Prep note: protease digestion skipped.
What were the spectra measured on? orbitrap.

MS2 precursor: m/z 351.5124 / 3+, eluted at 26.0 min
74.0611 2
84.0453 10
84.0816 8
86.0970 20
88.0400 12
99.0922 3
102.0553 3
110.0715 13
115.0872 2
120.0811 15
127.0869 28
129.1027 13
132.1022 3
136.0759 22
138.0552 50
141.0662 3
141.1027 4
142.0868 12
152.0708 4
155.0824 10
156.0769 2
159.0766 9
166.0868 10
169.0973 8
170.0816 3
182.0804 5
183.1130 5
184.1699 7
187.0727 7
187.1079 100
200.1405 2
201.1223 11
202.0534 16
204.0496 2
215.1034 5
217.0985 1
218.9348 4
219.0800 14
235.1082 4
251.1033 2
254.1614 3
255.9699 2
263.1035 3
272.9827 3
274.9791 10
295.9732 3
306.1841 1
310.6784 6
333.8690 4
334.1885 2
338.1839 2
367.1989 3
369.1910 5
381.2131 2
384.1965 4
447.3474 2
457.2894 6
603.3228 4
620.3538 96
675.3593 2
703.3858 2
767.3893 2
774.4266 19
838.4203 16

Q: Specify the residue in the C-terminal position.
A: Y, tyrosine.

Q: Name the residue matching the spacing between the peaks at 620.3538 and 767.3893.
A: Gap: 147.0355 | Match: methionine (M) with oxidation | Residue mass: 147.0354

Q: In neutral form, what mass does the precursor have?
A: Computed: 1051.515 Da. Method: (m/z − 1.00728) × 3.

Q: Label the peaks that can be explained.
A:
182.0804  y1
367.1989  y3
620.3538  y5
310.6784  y5 2+
767.3893  y6
384.1965  y6 2+
838.4203  y7
215.1034  b2
603.3228  y5-NH3
703.3858  y6-CH4SO
774.4266  y7-CH4SO
88.0400  a1
187.1079  a2
219.0800  int. AM(ox)
254.1614  int. PR
84.0816  Imm-K-NH3
136.0759  Imm-Y

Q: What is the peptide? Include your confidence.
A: DVAM(ox)PRKGY
How sure: 0.99

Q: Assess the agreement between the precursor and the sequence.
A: Theoretical m/z = 351.5113, thus error = +3.1 ppm.

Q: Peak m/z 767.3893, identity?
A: Ion: y6. m/z: 767.3893. Corresponds to the last 6 residues (MPRKGY), charge 1+.

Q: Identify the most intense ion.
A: The ion a2 accounts for m/z 187.1079: the first 2 residues (DV), charge 1+, minus CO.